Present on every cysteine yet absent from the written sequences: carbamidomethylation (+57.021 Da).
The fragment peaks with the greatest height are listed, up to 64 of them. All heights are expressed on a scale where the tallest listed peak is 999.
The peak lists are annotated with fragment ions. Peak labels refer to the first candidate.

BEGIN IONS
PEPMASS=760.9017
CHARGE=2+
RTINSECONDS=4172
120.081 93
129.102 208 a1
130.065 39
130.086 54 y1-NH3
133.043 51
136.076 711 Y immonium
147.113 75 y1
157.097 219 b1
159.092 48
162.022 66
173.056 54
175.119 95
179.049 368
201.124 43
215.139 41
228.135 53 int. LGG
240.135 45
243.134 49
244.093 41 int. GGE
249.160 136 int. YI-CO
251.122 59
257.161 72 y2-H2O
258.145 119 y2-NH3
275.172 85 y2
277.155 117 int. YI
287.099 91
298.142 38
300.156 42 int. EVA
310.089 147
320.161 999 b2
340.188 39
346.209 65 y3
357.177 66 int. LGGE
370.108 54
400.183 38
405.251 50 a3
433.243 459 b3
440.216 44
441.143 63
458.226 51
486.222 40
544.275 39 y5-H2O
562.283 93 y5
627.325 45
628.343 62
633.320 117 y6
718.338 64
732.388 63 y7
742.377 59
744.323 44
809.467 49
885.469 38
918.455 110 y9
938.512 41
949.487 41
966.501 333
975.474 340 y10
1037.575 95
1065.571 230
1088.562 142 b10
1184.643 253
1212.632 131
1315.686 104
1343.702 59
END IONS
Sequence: (+43.01)-LYILGGEVAESAQK (0.99)
Elemental formula: C67H109N17O23 | Precursor mass error: +0.4 ppm | Intensity explained: 58% | Bond coverage: 12 of 13 | Protein match: PAX-interacting protein 1 (PAXIP1, Q6ZW49) | Protein's organism: Homo sapiens | Order not fixed by the main ion series: G6-E7

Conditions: The sample material stems from Homo sapiens. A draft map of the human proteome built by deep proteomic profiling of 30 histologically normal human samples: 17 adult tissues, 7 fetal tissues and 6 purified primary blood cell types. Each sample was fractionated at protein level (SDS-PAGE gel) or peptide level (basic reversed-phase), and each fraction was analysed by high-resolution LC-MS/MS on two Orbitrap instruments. Conditions of this sample: clinical group: histologically normal; time: adult; material: monocytes; extract: basic reversed-phase peptide fractionation; method: basic reversed-phase fractionation, LTQ Orbitrap Elite; fraction: 24. Digestion enzyme: trypsin. Peptides were fragmented with HCD.